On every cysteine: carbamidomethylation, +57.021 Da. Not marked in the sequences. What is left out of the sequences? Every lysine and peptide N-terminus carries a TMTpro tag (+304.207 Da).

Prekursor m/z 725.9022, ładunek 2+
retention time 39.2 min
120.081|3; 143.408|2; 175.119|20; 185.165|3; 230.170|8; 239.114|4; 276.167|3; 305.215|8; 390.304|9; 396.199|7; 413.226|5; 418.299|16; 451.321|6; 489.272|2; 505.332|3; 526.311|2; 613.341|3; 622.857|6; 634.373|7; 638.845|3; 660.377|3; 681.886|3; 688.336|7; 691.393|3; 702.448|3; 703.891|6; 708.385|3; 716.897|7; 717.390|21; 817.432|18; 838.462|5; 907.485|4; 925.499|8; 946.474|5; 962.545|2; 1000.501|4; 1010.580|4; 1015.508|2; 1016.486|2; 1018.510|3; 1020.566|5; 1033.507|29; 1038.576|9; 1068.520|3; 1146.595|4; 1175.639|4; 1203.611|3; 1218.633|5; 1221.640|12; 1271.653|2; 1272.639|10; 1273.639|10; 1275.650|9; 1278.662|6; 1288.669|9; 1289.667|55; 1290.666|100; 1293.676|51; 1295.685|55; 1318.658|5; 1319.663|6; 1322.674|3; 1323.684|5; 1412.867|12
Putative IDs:
1) LSEGFSIHTR | very strong
Mods: only the fixed ones
Calculated mass: 1449.7901 Da
Intensity explained: 33%
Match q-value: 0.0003
From protein: Proteasome subunit beta type-1 (Psmb1, O09061)
Peaks accounted for:
120.081|3 Imm-F; 143.408|2 none; 175.119|20 y1; 185.165|3 none; 230.170|8 none; 239.114|4 none; 276.167|3 y2; 305.215|8 tag ion; 390.304|9 a1; 396.199|7 y3-NH3; 413.226|5 y3; 418.299|16 b1; 451.321|6 none; 489.272|2 none; 505.332|3 b2; 526.311|2 y4; 613.341|3 y5; 622.857|6 none; 634.373|7 b3; 638.845|3 b9^2+; 660.377|3 none; 681.886|3 none; 688.336|7 none; 691.393|3 b4; 702.448|3 none; 703.891|6 none; 708.385|3 none; 716.897|7 prec-H2O^2+; 717.390|21 prec-NH3^2+; 817.432|18 y7; 838.462|5 b5; 907.485|4 b6-H2O; 925.499|8 b6; 946.474|5 y8; 962.545|2 none; 1000.501|4 none; 1010.580|4 a7; 1015.508|2 none; 1016.486|2 y9-NH3; 1018.510|3 none; 1020.566|5 b7-H2O; 1033.507|29 y9; 1038.576|9 b7; 1068.520|3 none; 1146.595|4 none; 1175.639|4 b8; 1203.611|3 none; 1218.633|5 none; 1221.640|12 none; 1271.653|2 none; 1272.639|10 none; 1273.639|10 none; 1275.650|9 none; 1278.662|6 none; 1288.669|9 none; 1289.667|55 none; 1290.666|100 none; 1293.676|51 none; 1295.685|55 none; 1318.658|5 none; 1319.663|6 none; 1322.674|3 none; 1323.684|5 none; 1412.867|12 none

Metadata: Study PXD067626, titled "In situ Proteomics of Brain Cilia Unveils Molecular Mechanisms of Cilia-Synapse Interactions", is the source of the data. The specimen is from Mus musculus. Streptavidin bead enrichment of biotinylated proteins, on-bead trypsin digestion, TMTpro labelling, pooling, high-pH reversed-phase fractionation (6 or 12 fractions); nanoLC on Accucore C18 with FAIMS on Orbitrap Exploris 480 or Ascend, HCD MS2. Recorded for this sample: extract: streptavidin-enriched biotinylated proteins; fraction: fraction 7. The peptides come from proteins digested with trypsin. The method of fragmentation was HCD.